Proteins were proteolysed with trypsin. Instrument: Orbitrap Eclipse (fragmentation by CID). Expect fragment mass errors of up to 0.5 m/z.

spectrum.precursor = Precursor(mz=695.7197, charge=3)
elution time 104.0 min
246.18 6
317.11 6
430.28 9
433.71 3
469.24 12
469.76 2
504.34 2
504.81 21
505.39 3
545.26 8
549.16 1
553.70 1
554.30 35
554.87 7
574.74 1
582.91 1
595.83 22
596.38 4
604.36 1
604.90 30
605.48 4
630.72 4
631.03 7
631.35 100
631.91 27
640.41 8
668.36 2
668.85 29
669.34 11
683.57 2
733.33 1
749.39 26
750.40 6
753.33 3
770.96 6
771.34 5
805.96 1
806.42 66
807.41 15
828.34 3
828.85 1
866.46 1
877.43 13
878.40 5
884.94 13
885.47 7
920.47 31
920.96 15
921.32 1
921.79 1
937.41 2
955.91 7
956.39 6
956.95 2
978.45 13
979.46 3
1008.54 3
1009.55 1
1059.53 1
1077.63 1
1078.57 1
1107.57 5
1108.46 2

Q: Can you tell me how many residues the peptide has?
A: 18 residues.

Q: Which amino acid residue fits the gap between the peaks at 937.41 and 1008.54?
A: Delta = 71.13; match: alanine (A) (residue mass 71.04).

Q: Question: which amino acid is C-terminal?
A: Arginine (R).

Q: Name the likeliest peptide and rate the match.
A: [TMTpro]-YADVLAAVTAGGFDLAAR - probable, 90%

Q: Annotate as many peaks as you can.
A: y2 = 246.18 | y3 = 317.11 | y4 = 430.28 | b6²⁺ = 469.24 | b7²⁺ = 504.81 | y5 = 545.26 | b8²⁺ = 554.30 | b9-H2O²⁺ = 595.83 | b9²⁺ = 604.90 | b10-H2O²⁺ = 631.35 | b10²⁺ = 640.41 | b11²⁺ = 668.85 | y7 = 749.39 | y7 13C = 750.40 | b4 = 753.33 | b13²⁺ = 770.96 | y8 = 806.42 | y8 13C = 807.41 | b14²⁺ = 828.34 | b5 = 866.46 | y9 = 877.43 | y9 13C = 878.40 | b15²⁺ = 884.94 | b16²⁺ = 920.47 | b6 = 937.41 | b17²⁺ = 955.91 | y10 = 978.45 | y10 13C = 979.46 | b7 = 1008.54 | b7 13C = 1009.55 | b8 = 1107.57 | b8 13C = 1108.46

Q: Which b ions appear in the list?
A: b4, b5, b6, b7, b8, b9, b10, b11, b13, b14, b15, b16 and b17.

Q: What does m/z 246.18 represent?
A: The signal at m/z 246.18 corresponds to y2, namely the last 2 residues (AR), charge 1+.